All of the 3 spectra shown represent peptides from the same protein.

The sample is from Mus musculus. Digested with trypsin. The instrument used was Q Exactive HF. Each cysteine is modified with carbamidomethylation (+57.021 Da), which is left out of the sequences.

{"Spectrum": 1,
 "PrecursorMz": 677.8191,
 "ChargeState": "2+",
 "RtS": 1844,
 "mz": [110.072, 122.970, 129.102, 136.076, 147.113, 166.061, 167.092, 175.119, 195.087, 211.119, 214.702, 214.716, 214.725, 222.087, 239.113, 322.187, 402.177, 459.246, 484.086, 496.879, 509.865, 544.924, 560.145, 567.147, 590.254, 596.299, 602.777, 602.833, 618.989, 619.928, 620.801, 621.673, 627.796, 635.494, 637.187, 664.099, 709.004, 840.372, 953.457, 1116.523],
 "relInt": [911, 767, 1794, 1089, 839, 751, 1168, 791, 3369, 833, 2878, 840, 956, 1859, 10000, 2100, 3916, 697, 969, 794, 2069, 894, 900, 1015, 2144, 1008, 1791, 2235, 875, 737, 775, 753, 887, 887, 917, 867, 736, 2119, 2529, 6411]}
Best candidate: THYLDEHHFR, probability 99%
Ions assigned: 239.113: b2; 1116.523: y8; 402.177: b3; 953.457: y7; 840.372: y6; 322.187: y2; 136.076: imm. Y; 596.299: y4; 110.072: imm. H; 211.119: a2; 175.119: y1; 459.246: y3

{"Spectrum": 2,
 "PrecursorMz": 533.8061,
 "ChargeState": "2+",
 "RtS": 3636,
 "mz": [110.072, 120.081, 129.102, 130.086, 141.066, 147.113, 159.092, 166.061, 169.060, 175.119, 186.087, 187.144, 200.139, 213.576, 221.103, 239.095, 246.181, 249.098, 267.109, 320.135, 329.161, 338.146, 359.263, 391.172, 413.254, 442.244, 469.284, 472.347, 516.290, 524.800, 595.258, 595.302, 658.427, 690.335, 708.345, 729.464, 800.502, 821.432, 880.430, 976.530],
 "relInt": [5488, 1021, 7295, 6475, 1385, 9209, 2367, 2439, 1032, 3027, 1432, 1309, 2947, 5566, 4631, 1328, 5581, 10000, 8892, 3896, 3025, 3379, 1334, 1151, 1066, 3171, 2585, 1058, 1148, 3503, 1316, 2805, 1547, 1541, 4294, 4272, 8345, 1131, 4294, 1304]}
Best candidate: EHAAWLLVK, probability 99%
Ions assigned: 249.098: b2-H2O; 147.113: y1; 267.109: b2; 800.502: y7; 129.102: y1-H2O; 130.086: y1-NH3; 246.181: y2; 110.072: imm. H; 708.345: b6; 729.464: y6; 320.135: b3-H2O; 524.800: precursor-H2O^2+; 338.146: b3; 442.244: internal AAWL; 329.161: internal AAW; 469.284: y8^2+; 159.092: imm. W; 658.427: y5; 690.335: b6-H2O; 359.263: y3; 595.258: b5; 391.172: b4-H2O; 821.432: b7; 413.254: internal WLL; 472.347: y4

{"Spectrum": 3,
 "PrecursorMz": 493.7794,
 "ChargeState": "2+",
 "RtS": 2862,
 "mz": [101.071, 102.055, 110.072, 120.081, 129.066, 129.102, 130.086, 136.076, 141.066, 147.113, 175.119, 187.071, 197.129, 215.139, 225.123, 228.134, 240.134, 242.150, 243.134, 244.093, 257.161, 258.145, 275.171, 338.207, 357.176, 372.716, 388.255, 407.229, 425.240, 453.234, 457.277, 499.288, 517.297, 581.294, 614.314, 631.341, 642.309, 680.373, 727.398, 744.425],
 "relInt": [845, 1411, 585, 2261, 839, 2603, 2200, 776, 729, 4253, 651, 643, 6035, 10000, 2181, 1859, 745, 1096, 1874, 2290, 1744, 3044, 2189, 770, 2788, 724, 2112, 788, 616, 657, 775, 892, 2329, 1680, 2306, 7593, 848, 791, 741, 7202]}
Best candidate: ELLNELQK, probability 99%
Ions assigned: 215.139: a2; 631.341: y5; 744.425: y6; 147.113: y1; 258.145: y2-NH3; 357.176: internal LNE; 129.102: y1-H2O; 517.297: y4; 614.314: y5-NH3; 244.093: internal NE; 130.086: y1-NH3; 275.171: y2; 225.123: b2-H2O; 388.255: y3; 243.134: b2; 228.134: internal LN; 257.161: y2-H2O; 581.294: b5-H2O; 102.055: a1; 242.150: internal LQ; 499.288: y4-H2O; 101.071: imm. Q; 338.207: b3-H2O; 727.398: y6-NH3; 372.716: y6^2+; 453.234: b4-NH3

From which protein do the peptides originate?
tRNA pseudouridine synthase Pus10 (Pus10, Q9D3U0).

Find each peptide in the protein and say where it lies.
ELLNELQK (43-50), EHAAWLLVK (154-162), THYLDEHHFR (464-473).

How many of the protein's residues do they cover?
27 of 527 amino acid residues (5%).